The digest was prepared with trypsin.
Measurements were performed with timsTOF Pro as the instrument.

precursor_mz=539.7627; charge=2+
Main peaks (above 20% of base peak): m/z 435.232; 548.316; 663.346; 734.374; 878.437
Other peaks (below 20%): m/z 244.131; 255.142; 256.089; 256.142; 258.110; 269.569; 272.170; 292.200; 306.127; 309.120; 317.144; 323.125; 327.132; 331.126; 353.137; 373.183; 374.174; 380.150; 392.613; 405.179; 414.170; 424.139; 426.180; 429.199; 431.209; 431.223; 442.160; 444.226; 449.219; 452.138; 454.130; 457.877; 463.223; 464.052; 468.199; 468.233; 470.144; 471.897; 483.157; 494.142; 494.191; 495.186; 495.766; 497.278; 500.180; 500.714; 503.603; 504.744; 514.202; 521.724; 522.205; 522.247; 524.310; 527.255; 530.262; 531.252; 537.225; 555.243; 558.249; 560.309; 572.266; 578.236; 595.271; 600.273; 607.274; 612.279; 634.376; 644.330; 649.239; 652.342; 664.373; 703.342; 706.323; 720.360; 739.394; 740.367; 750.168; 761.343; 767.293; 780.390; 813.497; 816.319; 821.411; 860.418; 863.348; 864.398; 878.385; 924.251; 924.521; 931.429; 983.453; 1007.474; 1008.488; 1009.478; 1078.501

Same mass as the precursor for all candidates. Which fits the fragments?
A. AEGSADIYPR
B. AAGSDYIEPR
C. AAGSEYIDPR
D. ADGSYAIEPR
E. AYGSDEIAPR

A. Number of matched b and y ions: 9 for A, 2 for B, 3 for C, 4 for D and 3 for E.

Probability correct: 99%
Ion assignments: 255.142 (y2-NH3); 258.110 (b3); 272.170 (y2); 327.132 (b4-H2O); 431.209 (y8-NH3^2+); 435.232 (y3); 531.252 (p-NH3^2+); 548.316 (y4); 663.346 (y5); 734.374 (y6); 821.411 (y7); 860.418 (y8-H2O); 878.437 (y8); 1007.474 (y9)